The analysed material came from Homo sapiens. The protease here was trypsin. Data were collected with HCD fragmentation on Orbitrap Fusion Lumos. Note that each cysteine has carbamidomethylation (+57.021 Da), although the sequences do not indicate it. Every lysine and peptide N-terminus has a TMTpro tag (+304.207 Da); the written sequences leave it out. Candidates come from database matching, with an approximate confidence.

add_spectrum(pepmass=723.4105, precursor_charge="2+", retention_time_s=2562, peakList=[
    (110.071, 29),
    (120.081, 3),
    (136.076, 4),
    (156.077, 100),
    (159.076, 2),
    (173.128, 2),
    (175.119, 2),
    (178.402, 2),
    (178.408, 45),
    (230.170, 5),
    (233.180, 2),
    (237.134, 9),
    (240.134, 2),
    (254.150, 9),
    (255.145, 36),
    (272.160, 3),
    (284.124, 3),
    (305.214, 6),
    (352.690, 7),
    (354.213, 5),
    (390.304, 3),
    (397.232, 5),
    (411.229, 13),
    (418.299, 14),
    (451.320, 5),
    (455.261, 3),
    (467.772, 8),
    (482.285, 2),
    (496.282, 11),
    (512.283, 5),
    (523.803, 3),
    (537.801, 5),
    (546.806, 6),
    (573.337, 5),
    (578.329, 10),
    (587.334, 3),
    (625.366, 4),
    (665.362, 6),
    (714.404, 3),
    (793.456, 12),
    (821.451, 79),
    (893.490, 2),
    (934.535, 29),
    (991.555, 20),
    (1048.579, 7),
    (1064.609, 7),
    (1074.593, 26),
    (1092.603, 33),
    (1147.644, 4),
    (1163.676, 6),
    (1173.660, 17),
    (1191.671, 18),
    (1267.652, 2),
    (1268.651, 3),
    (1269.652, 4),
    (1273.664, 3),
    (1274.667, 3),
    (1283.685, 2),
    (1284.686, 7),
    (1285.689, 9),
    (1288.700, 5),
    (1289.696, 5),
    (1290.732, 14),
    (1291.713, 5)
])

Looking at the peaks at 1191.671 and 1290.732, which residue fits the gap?
Gap 99.061: valine (V), residue mass 99.068.

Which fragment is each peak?
y1 +H 156.077 | y2 +V 255.145 | y3 +V 354.213 | y4 +T 455.261 | y5 +G 512.283 | y6 +L 625.366 | b1 +L 418.299 | b2 +C 578.329 | b3 +S 665.362 | b5 +GV 821.451 | b6 +L 934.535 | b7 +G 991.555 | b8 +T 1092.603 | b9 +V 1191.671 | b10 +V 1290.732 | y2-18 237.134 | b8-18 1074.593 | b9-18 1173.660 | a1 390.304 | a5 793.456 | a8 1064.609 | a9 1163.676 | p-18^2 714.404 | int(GT) 159.076 | int(LGT-18) 254.150 | int(LGT) 272.160 | imm H 110.071 | whole tag 305.214

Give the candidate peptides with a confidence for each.
LCSGVLGTVVH, very strong, 99%

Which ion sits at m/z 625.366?
The peak at m/z 625.366 is y6: the last 6 residues (LGTVVH), charge 1+.

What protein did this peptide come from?
Mitochondrial carrier homolog 2 (MTCH2, Q9Y6C9), residues 78 to 88.

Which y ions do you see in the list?
y1, y2, y3, y4, y5 and y6.